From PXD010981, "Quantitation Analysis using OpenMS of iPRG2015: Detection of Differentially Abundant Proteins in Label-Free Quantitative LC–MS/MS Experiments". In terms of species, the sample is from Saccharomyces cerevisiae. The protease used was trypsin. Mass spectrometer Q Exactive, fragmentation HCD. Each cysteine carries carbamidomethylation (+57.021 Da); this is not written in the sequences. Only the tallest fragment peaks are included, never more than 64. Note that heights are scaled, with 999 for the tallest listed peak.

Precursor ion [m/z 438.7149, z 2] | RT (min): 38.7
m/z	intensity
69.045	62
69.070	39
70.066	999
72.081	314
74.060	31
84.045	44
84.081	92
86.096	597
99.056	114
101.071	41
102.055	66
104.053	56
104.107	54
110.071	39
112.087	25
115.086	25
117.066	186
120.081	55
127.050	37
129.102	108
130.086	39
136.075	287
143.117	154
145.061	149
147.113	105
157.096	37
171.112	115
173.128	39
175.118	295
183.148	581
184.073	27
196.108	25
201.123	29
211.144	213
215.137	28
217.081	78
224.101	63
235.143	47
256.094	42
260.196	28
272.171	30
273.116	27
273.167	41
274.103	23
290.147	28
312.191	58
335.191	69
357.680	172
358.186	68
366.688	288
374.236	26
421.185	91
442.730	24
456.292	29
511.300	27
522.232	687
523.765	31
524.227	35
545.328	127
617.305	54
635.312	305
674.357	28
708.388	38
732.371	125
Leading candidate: GSPLTMDR
Probability: 0.99
Other candidates: none
Modifications: none | Precursor error: -2.1 ppm | Explained intensity: 65% | Backbone bonds with an ion: 6 of 7 | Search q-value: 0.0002 | Source protein: Actin-related protein 2/3 complex subunit 2 (ARC35, P53731) | Location: 25-32 | Measured neutral mass: 875.415 Da | Stretches of unproven order: G1-S2
Ions assigned: 70.07 is imm. P | 522.23 is y4 | 86.10 is imm. L/I | 183.15 is internal-PL-CO | 635.31 is y5 | 175.12 is y1 | 366.69 is y6^2+ | 211.14 is internal-PL | 117.07 is a2 | 357.68 is y6-H2O^2+ | 145.06 is b2 | 732.37 is y6 | 421.19 is y3 | 224.10 is b3-H2O | 312.19 is internal-PLT | 104.05 is imm. M | 617.31 is y5-H2O | 127.05 is b2-H2O | 74.06 is imm. T | 215.14 is internal-LT | 290.15 is y2 | 273.12 is y2-NH3 | 112.09 is imm. R-NH3